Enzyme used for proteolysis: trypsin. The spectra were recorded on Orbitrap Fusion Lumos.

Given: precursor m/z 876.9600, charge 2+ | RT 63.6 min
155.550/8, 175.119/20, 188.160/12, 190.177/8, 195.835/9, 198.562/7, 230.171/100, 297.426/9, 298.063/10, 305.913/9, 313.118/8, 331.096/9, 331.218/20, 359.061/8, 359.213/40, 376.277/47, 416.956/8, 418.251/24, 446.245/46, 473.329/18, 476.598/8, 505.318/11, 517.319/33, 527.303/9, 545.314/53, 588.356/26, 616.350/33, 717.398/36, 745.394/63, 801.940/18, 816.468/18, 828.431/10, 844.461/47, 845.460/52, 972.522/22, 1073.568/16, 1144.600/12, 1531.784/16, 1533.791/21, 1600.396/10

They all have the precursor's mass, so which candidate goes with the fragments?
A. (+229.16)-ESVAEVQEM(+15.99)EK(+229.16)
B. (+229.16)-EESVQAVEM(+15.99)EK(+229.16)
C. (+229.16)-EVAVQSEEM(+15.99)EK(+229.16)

Answer: A

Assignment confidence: almost certain, 99%
Ion assignments: 230.171 cleaved tag; 745.394 b5; 545.314 b3; 845.460 y5-64; 844.461 b6; 376.277 y1; 446.245 b2; 359.213 b1; 717.398 a5; 616.350 b4; 517.319 a3; 588.356 a4; 418.251 a2; 972.522 b7; 331.218 a1; 816.468 a6; 1073.568 y7-64; 1144.600 y8-64; 505.318 y2; 527.303 b3-18